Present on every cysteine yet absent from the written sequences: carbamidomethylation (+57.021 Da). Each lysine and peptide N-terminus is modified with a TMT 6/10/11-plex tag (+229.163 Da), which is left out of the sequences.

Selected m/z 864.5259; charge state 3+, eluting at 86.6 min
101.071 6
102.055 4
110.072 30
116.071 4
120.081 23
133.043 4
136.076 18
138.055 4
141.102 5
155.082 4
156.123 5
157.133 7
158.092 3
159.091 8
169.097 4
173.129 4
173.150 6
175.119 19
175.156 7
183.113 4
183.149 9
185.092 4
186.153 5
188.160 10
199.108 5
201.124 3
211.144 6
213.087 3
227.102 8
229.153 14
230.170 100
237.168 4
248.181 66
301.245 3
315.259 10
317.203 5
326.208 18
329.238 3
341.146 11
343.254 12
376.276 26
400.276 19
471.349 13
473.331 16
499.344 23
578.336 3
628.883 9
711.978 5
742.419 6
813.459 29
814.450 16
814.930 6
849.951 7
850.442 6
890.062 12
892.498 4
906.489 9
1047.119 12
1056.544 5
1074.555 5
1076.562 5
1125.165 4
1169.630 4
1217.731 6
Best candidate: IGVPLSVAVKLQDAPSGQVVR 0.90
Mods: only the fixed ones
Molecular formula: C111[13C]8H205N29[15N]2O32
Monoisotopic mass: 2590.5576 Da
Precursor mass error: -0.7 ppm
Share of listed intensity explained: 39%
Backbone bonds with an ion: 8 of 20
Residues the ladder does not order: P4-K10, Q12-D13, P15-V20
Assignments: 230.170 (tag ion); 813.459 (y8); 499.344 (b3); 400.276 (b2); 175.119 (y1); 471.349 (a3); 890.062 (b13++); 343.254 (b1); 1047.119 (y18++); 315.259 (a1); 742.419 (y7); 101.071 (imm. Q); 711.978 (b10++); 1056.544 (y10); 1169.630 (y11); 1125.165 (y20++); 158.092 (y1-NH3)

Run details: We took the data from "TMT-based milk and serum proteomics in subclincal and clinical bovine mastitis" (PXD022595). The sample comes from Bos taurus. Sample conditions: material: serum. Digestion enzyme: trypsin. Recorded on Q Exactive.